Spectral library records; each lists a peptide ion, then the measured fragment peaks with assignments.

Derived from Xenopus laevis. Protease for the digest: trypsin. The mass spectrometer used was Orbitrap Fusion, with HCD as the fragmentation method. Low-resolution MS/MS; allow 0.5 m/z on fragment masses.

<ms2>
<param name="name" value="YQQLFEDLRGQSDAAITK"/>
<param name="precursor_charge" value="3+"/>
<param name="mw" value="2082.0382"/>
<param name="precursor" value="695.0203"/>
<moz>129.15 130.11 136.08 147.12 159.07 181.09 219.18 242.11 248.14 249.17 275.19 292.16 362.14 374.32 389.34 420.11 440.22 498.31 580.32 584.36 585.38 593.90 595.34 638.04 666.39 667.33 702.54 747.31 776.04 811.47 832.59 887.72 888.45 896.61 952.01 960.65 1026.71 1141.62 1142.56 1303.58</moz>
<relInt>0.31 0.19 0.80 0.24 0.14 0.32 0.26 0.11 0.29 0.14 0.13 0.23 0.09 0.16 0.08 0.09 0.11 0.13 0.19 0.14 0.15 0.08 0.13 0.10 1.00 0.40 0.12 0.08 0.39 0.10 0.36 0.16 0.13 0.37 0.11 0.08 0.09 0.21 0.10 0.10</relInt>
<annotation>"y1-H2O" "" "imm. Y" "y1" "" "y3++" "" "" "y2" "" "b2-NH3" "b2" "" "" "" "b3" "" "" "y11++" "" "" "" "" "y12++" "" "" "y13++" "" "y14++" "" "y15++" "" "" "y16++" "" "y17++" "" "y11-H2O" "y11-H2O iso1" ""</annotation>
</ms2>
Confidence: high

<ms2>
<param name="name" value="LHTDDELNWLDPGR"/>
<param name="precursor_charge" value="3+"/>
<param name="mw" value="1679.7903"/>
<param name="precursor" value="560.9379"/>
<moz>129.11 130.12 159.01 175.04 198.11 201.10 233.17 234.10 251.07 284.11 312.07 329.14 330.18 420.90 444.12 459.22 467.72 538.38 557.28 558.22 567.36 609.98 617.40 623.92 683.29 689.28 693.16 709.51 711.29 712.33 743.31 744.32 788.43 824.31 825.39 826.27 857.24 935.19 938.33 939.35</moz>
<relInt>0.10 0.18 0.56 0.13 0.06 0.09 0.06 0.07 0.15 0.08 0.07 1.00 0.14 0.06 0.20 0.06 0.06 0.09 0.19 0.11 0.26 0.09 0.06 0.12 0.07 0.13 0.06 0.11 0.17 0.07 0.14 0.06 0.06 0.09 0.06 0.06 0.07 0.06 0.16 0.08</relInt>
<annotation>"" "" "imm. W" "y1" "" "" "b2-H2O" "" "b2" "" "y3-NH3" "y3" "" "" "y4" "" "" "" "y5" "" "" "" "" "" "a6" "" "b6-H2O" "" "b6" "b6 iso1" "y6" "y6 iso1" "" "b7" "" "" "y7" "" "b8" "b8 iso1"</annotation>
</ms2>
Confidence: high

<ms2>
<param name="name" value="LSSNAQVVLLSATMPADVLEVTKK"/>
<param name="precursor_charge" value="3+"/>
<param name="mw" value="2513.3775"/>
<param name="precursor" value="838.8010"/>
<moz>129.09 173.09 201.19 242.12 383.15 400.29 456.37 473.14 550.41 604.49 616.15 625.16 684.21 717.30 724.22 736.57 781.34 797.95 799.28 800.33 812.73 851.79 870.44 912.58 931.45 953.46 1002.35 1008.25 1057.27 1099.51 1100.51 1101.53 1224.12 1230.40 1231.60 1331.59 1332.60 1402.64 1489.63 1490.79</moz>
<relInt>0.11 0.12 0.13 0.11 0.11 0.13 0.11 0.09 0.46 0.10 0.10 0.12 0.13 0.15 0.13 0.15 0.17 0.21 0.14 0.12 0.50 0.10 0.10 0.19 0.11 0.12 0.10 0.13 0.14 1.00 0.77 0.17 0.10 0.15 0.18 0.17 0.16 0.10 0.16 0.18</relInt>
<annotation>"" "a2" "" "" "" "b8++" "" "b5" "y10++" "" "" "" "" "y6" "" "" "b8-H2O" "" "b8" "" "" "" "" "" "y8" "" "y9" "" "y20++" "y10" "y10 iso1" "" "" "" "" "y12" "y12 iso1" "y13" "y14" "y14 iso1"</annotation>
</ms2>
Confidence: high